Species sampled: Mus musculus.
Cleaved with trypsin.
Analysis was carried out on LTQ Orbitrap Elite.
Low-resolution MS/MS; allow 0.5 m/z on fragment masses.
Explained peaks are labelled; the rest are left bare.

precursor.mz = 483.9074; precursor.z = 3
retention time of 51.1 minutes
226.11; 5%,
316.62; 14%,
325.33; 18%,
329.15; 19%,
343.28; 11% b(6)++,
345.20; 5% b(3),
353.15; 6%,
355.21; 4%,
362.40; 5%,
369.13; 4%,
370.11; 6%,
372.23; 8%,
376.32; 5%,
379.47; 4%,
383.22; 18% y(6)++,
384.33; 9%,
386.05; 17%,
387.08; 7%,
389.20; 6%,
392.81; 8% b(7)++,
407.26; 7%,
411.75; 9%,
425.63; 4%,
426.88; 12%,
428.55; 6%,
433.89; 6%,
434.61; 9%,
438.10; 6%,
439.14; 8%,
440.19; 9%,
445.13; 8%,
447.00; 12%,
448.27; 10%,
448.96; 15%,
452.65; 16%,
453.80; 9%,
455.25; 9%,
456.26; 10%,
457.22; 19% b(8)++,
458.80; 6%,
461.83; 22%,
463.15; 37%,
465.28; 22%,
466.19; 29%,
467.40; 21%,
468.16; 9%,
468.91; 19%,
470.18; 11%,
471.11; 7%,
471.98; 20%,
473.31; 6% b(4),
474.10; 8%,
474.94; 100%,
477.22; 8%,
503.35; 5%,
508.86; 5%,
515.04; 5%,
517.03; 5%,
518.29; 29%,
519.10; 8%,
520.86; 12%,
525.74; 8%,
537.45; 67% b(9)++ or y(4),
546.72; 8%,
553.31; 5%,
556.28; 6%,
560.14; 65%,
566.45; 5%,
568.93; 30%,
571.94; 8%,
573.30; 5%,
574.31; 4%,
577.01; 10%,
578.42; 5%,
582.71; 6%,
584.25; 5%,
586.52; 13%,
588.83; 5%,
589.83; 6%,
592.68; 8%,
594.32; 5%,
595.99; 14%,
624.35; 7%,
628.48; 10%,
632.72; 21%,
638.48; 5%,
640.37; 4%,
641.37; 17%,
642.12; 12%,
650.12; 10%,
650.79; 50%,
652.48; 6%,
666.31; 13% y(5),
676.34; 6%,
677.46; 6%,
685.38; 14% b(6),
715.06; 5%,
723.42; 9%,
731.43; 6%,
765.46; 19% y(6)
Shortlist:
- (+57.02)-DGDKLVVEC(+57.02)VMK	35%
- DGD(+57.02)KLVVEC(+57.02)VMK	15%
- D(+57.02)GDKLVVEC(+57.02)VMK	10%
Positional isomers that this scan does not fully resolve.
Precursor neutral mass: 1448.700 Da